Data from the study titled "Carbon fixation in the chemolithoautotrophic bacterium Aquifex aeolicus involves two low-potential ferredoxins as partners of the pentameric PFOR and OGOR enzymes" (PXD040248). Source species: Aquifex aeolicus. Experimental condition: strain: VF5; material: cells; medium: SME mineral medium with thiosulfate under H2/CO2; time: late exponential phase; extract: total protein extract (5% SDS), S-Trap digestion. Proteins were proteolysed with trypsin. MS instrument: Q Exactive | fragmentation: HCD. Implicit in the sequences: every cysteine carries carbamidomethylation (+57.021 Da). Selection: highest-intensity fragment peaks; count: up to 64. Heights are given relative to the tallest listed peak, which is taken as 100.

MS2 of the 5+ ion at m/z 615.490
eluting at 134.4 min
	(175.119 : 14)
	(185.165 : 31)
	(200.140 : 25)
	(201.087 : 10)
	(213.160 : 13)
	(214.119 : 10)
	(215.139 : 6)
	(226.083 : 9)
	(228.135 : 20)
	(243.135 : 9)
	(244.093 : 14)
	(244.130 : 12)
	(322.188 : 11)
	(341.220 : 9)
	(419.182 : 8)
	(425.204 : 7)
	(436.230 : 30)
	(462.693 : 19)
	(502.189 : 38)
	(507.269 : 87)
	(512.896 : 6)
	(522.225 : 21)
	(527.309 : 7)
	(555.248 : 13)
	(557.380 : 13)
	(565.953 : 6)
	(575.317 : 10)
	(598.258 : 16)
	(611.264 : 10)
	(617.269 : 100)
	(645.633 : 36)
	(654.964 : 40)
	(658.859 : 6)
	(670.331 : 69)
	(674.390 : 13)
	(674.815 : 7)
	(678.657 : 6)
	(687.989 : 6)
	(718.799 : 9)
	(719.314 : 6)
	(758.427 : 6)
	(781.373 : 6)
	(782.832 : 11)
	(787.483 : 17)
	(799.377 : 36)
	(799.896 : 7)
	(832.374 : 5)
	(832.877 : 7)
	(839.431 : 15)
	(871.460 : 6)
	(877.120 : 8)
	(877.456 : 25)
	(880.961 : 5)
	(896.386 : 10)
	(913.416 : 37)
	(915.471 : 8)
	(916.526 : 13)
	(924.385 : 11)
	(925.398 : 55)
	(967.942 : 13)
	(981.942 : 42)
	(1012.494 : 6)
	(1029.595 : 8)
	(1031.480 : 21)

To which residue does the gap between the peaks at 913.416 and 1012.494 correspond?
The two peaks differ by 99.078; this matches valine (V), residue mass 99.068.

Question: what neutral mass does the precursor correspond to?
Evaluating 5 × (m/z − 1.00728) gives 3072.414 Da.

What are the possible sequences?
RDDDPTHSPMFHQVEGLVVNEYANFR
ID confidence: very strong
Other contenders: none in contention

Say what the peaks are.
y1 +R (175.119) | y2 +F (322.188) | y3 +N (436.230) | y4 +A (507.269) | y5 +Y (670.331) | y6 +E (799.377) | y7 +N (913.416) | y8 +V (1012.494) | b4 (502.189) | b7^2 +PTH (419.182) | b8 +S (924.385) | b8^2 (462.693) | b12^2 (718.799) | b13^2 +Q (782.832) | b13^3 (522.225) | b14^2 +V (832.374) | b14^3 (555.248) | b15^3 +E (598.258) | b16^2 +G (925.398) | b16^3 (617.269) | b17^2 +L (981.942) | b17^3 (654.964) | b18^2 +V (1031.480) | b18^3 (687.989) | y6-H2O (781.373) | y7-NH3 (896.386) | internal LV-CO (185.165) | internal QV-CO (200.140) | internal LV (213.160) | internal VN (214.119) | internal NE-H2O (226.083) | internal QV (228.135) | internal NE (244.093) | b14^2 isotope (832.877)

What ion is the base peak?
The peak at m/z 617.269 comes from b16^3, that is, the first 16 residues (RDDDPTHSPMFHQVEG), charge 3+.

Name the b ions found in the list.
b4, b7, b8, b12, b13, b14, b15, b16, b17 and b18.

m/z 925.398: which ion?
m/z 925.398 = b16^2; the first 16 residues (RDDDPTHSPMFHQVEG), charge 2+.

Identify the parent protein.
Phenylalanine--tRNA ligase alpha subunit (pheS, O67087), residues 196 to 221.